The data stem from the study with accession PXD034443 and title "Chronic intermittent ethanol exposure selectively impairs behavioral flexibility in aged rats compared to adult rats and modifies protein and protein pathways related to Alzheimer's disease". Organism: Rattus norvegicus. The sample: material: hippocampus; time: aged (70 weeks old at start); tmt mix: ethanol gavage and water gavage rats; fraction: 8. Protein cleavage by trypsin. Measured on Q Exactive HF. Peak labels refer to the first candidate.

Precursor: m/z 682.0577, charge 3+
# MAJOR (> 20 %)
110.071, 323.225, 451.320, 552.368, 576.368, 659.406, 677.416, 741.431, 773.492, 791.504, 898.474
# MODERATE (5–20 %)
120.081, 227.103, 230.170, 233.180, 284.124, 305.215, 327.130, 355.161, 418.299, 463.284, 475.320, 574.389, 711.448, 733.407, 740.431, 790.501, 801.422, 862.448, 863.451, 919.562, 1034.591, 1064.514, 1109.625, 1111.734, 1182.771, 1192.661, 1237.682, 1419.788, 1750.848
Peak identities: b4 at 677.416; b4-H2O at 659.406; y1 at 451.320; b3 at 576.368; y2 at 552.368; b2 at 463.284; tag ion at 305.215; y4 at 740.431; b5 at 790.501
Hits:
1. (+304.21)-GTITIQDTGIGMTK(+304.21) (confident)
Elemental formula: C76[13C]14H156N18[15N]4O28S
Share of listed intensity explained: 40%
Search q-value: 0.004
Observed mass: 2043.151 Da
Order taken from the database: G1-T2, Q6-I10, G11-M12